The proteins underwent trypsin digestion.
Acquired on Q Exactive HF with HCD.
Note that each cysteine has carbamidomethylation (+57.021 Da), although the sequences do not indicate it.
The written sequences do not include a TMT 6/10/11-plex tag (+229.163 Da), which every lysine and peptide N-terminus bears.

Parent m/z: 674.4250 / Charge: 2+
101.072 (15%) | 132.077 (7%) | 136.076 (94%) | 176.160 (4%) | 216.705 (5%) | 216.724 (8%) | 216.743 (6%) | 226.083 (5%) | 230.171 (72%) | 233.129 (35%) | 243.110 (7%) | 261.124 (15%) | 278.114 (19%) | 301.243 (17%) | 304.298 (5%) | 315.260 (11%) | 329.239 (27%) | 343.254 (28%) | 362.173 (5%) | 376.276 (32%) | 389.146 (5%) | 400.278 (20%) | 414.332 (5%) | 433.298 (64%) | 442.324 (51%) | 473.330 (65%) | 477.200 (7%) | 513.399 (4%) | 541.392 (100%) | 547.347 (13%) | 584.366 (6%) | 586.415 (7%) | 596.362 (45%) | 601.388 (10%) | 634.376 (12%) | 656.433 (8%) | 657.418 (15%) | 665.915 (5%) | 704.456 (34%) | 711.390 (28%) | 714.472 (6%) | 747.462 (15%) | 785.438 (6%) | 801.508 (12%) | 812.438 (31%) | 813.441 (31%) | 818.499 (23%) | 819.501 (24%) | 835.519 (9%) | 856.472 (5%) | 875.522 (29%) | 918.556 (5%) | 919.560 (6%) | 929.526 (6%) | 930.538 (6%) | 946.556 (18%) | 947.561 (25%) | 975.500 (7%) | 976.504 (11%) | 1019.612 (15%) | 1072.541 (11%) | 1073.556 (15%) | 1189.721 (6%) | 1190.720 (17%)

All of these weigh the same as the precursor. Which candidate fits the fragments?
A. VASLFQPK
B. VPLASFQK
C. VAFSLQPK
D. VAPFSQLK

C
Count the b and y ions that match: 8 for A, 3 for B, 12 for C and 5 for D.

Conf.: 99%
Fragment ions: 101.07 immonium Q | 230.17 intact tag | 301.24 a1 | 329.24 b1 | 376.28 y1 | 400.28 b2 | 473.33 y2 | 547.35 b3 | 584.37 y3-NH3 | 601.39 y3 | 634.38 b4 | 665.92 parent-NH3(2+) | 714.47 y4 | 747.46 b5 | 801.51 y5 | 875.52 b6 | 1019.61 y7